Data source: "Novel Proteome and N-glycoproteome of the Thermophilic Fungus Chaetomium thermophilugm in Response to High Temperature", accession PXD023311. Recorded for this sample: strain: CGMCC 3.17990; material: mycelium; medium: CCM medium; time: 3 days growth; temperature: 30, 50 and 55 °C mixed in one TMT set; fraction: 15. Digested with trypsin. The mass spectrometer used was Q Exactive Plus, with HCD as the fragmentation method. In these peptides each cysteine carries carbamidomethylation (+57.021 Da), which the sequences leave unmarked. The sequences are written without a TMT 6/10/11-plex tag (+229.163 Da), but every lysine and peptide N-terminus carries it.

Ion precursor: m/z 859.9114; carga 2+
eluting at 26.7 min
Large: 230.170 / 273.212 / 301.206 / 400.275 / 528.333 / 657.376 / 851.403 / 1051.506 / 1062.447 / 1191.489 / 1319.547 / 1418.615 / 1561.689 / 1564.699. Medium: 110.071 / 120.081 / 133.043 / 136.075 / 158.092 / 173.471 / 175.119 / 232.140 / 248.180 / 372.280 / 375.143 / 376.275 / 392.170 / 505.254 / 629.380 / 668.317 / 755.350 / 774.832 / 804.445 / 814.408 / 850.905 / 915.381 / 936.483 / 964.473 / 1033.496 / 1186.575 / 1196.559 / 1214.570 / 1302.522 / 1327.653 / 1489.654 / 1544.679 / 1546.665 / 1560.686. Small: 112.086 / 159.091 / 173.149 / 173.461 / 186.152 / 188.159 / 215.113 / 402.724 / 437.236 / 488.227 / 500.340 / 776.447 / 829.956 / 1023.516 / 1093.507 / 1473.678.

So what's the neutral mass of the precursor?
In daltons, 1717.808, from (m/z − 1.00728) × 2.

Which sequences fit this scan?
* AVQEFCSYLCGR (0.99)

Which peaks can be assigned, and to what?
175.119 (y1); 232.140 (y2); 392.170 (y3); 505.254 (y4); 668.317 (y5); 755.350 (y6); 915.381 (y7); 1062.447 (y8); 1191.489 (y9); 1319.547 (y10); 1418.615 (y11); 301.206 (b1); 400.275 (b2); 528.333 (b3); 657.376 (b4); 804.445 (b5); 964.473 (b6); 1051.506 (b7); 1214.570 (b8); 1327.653 (b9); 158.092 (y1-NH3); 215.113 (y2-NH3); 375.143 (y3-NH3); 488.227 (y4-NH3); 1302.522 (y10-NH3); 1033.496 (b7-H2O); 1196.559 (b8-H2O); 273.212 (a1); 372.280 (a2); 500.340 (a3); 629.380 (a4); 776.447 (a5); 936.483 (a6); 1023.516 (a7); 1186.575 (a8); 850.905 (parent-H2O++); 851.403 (parent-NH3++); 112.086 (imm(R-NH3)); 120.081 (imm(F)); 133.043 (imm(C(cam))); 136.075 (imm(Y)); 230.170 (tag ion)